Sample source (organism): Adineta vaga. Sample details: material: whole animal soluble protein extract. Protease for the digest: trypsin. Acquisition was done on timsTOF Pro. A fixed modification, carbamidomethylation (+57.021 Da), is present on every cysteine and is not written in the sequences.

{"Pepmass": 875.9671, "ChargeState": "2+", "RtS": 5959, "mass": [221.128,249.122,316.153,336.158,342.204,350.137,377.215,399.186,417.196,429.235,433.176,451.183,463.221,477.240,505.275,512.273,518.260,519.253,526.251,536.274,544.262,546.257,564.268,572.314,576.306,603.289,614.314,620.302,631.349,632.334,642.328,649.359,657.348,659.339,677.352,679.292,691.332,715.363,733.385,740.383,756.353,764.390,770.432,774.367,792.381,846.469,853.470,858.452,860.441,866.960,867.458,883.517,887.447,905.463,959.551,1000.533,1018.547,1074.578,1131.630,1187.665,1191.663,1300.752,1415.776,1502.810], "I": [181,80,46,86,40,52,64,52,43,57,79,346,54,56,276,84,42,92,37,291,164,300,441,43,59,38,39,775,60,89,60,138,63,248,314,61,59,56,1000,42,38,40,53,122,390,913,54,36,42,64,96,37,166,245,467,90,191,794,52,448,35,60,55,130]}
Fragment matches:
- 377.22: y3 +TTR
- 505.28: y4 +Q
- 620.30: y5 +D
- 733.39: y6 +I
- 846.47: y7 +L
- 959.55: y8 +L
- 1074.58: y9 +D
- 1187.67: y10 +L
- 1300.75: y11 +L
- 1415.78: y12 +D
- 1502.81: y13 +S
- 249.12: b2 +TF
- 336.16: b3 +S
- 451.18: b4 +D
- 564.27: b5 +L
- 677.35: b6 +L
- 792.38: b7 +D
- 905.46: b8 +L
- 1018.55: b9 +L
- 1131.63: b10 +I
- 433.18: b4-H2O
- 546.26: b5-H2O
- 659.34: b6-H2O
- 774.37: b7-H2O
- 887.45: b8-H2O
- 1000.53: b9-H2O
- 221.13: a2
- 536.27: a5
- 649.36: a6
- 866.96: precursor-H2O++
- 867.46: precursor-NH3++
- 316.15: int SDL
- 342.20: int DLL
- 350.14: int FSD
- 429.24: int SDLL
- 463.22: int FSDL
Rank 1: TFSDLLDLLIDQTTR [0.99]
Molecular formula: C77H127N19O27
Bond coverage: 11 of 14
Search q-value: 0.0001
Measured neutral mass: 1749.920 Da